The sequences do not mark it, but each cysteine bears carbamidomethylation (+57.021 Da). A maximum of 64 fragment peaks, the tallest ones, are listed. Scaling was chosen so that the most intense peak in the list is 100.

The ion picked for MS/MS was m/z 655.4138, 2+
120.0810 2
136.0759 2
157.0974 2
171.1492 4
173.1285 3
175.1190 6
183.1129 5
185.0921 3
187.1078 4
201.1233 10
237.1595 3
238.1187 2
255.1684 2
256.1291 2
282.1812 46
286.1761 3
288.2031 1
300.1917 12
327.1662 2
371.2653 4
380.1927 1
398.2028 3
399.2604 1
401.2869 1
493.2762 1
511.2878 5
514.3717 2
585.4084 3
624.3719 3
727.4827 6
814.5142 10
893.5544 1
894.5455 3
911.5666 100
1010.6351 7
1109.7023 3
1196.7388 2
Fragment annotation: 157.10 -> internal-PS-CO; 173.13 -> a2; 175.12 -> y1; 183.11 -> b2-H2O; 185.09 -> internal-PS; 187.11 -> internal-SV; 201.12 -> b2; 238.12 -> internal-PSA-H2O; 256.13 -> internal-PSA; 282.18 -> b3-H2O; 286.18 -> internal-SVV; 288.20 -> y2; 300.19 -> b3; 327.17 -> internal-PSAA; 371.27 -> a4; 398.20 -> internal-PSAAA; 399.26 -> b4; 401.29 -> y3; 511.29 -> internal-PSAAAL; 514.37 -> y4; 585.41 -> y5; 727.48 -> y7; 814.51 -> y8; 893.55 -> y9-H2O; 894.55 -> y9-NH3; 911.57 -> y9; 1010.64 -> y10; 1109.70 -> y11; 1196.74 -> y12
Peptide call: ISVVPSAAALIIR (0.50); or ISVVPSAAALLIR (0.50)
Mass alone cannot separate the I and L versions.
Measured neutral mass: 1308.813 Da

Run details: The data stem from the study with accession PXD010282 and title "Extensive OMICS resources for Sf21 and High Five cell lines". The study's record names Spodoptera frugiperda and Trichoplusia ni. Recorded for this sample: strain: Sf21; material: cells; extract: tryptic peptides, high pH reversed-phase prefractionated; method: MaxQuant Andromeda peak list, HCD FTMS. Enzymatic digestion was performed using trypsin. The peak lists were processed by MaxQuant, which moves fragments of known charge to their 1+ m/z.